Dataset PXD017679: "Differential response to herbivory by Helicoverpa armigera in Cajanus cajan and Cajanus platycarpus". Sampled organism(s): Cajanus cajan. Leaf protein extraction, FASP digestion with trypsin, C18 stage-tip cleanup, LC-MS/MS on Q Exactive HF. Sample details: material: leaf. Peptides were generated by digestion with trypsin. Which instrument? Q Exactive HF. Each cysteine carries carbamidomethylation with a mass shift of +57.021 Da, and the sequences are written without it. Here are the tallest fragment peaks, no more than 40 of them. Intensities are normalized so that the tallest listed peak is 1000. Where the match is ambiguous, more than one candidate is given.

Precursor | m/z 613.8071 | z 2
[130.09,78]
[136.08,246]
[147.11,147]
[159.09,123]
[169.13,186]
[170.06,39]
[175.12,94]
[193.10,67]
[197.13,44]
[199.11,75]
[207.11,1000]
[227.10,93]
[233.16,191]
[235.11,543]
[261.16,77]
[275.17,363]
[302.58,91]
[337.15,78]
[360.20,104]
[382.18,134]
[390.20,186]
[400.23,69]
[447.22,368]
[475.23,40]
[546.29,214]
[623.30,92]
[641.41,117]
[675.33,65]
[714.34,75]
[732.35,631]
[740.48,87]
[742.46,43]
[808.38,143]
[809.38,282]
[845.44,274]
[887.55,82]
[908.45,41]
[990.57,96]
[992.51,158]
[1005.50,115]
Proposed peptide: SFFLGEVGN(deam)GAK [very high]
Monoisotopic mass: 1225.5979 Da; Protein's organism: Cajanus cajan; Neutral mass: 1225.600 Da; Residues the ladder does not order: S1-F2, G10-A11
What each peak is: [(130.09, "y1-17"), (147.11, "y1"), (207.11, "a2"), (233.16, "int FL-28"), (235.11, "b2"), (261.16, "int FL"), (275.17, "y3"), (382.18, "b3"), (390.20, "y4"), (447.22, "y5"), (546.29, "y6"), (675.33, "y7"), (714.34, "y8-18"), (732.35, "y8"), (845.44, "y9"), (992.51, "y10")]